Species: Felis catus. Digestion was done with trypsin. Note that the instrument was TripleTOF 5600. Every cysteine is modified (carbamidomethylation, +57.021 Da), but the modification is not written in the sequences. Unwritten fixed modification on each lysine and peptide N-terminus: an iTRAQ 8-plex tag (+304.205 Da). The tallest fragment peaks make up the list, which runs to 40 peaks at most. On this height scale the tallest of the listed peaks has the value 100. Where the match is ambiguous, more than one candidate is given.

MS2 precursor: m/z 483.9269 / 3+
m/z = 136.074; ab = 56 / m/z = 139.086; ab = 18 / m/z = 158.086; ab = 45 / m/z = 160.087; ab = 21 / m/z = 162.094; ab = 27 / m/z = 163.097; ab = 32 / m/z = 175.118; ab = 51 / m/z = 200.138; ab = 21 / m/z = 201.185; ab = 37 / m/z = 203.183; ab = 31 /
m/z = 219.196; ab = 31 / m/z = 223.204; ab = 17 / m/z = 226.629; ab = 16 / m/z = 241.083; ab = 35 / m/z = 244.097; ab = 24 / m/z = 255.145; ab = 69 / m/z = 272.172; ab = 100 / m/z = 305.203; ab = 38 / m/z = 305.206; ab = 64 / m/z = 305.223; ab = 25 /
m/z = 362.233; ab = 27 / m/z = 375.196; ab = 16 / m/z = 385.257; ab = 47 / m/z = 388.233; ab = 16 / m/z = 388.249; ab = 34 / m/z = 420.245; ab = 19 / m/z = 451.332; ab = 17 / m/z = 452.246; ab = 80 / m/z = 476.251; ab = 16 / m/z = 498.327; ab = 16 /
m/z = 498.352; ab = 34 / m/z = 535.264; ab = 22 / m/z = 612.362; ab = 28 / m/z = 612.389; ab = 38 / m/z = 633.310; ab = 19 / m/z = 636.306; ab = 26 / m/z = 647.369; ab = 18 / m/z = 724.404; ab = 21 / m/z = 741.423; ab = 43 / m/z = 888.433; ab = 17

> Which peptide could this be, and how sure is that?
M(+15.99)QEENIIPR [99%]

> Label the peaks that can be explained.
y1 at 175.118, y2-17 at 255.145, y2 at 272.172, y3 at 385.257, b1 at 452.246, y5 at 612.389, y6-17 at 724.404, y6 at 741.423, b5-64 at 888.433

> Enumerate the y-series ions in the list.
y1, y2, y3, y5 and y6.

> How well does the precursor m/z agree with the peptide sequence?
The calculated value is m/z 483.9273, and the resulting error is -0.8 ppm.